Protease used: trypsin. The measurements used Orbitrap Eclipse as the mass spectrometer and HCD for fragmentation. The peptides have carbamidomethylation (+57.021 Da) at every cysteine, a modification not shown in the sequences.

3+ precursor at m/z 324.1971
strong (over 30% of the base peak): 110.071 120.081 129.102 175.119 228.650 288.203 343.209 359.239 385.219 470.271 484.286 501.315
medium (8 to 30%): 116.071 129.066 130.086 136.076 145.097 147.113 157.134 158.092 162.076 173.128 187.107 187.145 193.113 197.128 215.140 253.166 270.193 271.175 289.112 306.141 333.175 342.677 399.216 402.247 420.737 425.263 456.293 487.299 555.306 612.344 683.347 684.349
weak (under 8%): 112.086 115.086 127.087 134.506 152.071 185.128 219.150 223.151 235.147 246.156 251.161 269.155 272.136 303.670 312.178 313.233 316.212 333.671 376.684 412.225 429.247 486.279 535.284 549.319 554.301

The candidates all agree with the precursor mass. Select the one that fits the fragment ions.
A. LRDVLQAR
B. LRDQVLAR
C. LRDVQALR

Candidate C: LRDVQALR.

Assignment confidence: high
Fragment annotation:
359.239: y3
175.119: y1
385.219: b3
470.271: y4-NH3
288.203: y2
484.286: b4
420.737: y7-NH3^2
193.113: b3^2
487.299: y4
456.293: a4
157.134: int. AL-CO
158.092: y1-NH3
253.166: b2-NH3
270.193: b2
612.344: b5
271.175: y2-NH3
185.128: int. AL
429.247: y7^2
127.087: b2-NH3^2
112.086: imm R-NH3
272.136: int. RD